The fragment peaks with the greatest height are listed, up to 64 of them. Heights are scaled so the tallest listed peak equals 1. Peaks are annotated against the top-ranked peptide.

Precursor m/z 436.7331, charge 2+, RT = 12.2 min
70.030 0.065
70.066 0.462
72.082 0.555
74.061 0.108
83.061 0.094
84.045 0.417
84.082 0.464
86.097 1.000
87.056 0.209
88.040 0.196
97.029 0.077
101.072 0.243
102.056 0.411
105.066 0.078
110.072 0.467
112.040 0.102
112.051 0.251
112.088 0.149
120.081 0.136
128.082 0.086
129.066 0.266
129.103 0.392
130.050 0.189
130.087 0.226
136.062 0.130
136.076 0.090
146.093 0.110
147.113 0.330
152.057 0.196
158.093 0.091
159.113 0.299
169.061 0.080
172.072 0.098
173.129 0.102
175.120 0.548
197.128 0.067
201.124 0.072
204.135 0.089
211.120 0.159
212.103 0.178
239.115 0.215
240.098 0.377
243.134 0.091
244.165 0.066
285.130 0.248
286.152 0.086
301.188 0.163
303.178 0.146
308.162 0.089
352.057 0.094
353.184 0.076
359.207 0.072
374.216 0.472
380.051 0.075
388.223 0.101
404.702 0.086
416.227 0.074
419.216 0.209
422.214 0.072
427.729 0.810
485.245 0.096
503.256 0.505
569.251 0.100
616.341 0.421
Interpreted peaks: 84.05 immonium E-H2O; 86.10 immonium L/I; 101.07 a1+; 102.06 immonium E; 112.09 immonium R-NH3; 158.09 y1-NH3+; 175.12 y1+; 239.12 b2-H2O+; 240.10 b2-NH3+; 286.15 y2-NH3+; 303.18 y2+; 353.18 b3-NH3+; 374.22 y3+; 427.73 precursor-H2O++; 485.25 y4-H2O+; 503.26 y4+; 616.34 y5+
Candidates, best first: {"QQLEAQR": 0.99}
Chemical formula: C35H61N13O13
Monoisotopic mass: 871.4512 Da
Intensity explained: 43%
Bonds covered: 5 of 6
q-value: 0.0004
Protein: Homer protein homolog 3 (HOMER3, Q9NSC5)
Protein positions: 215-221
Observed mass: 871.452 Da
Stretches of unproven order: none

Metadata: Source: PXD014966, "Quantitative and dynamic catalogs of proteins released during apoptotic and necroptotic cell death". This one is from Homo sapiens. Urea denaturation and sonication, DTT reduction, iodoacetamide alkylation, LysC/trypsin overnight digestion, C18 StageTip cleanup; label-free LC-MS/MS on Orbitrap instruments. Conditions of this sample: treatment: vehicle (DMSO); time: 7 h; method: label-free. Digestion of the proteins employed trypsin. Fragmentation method: HCD.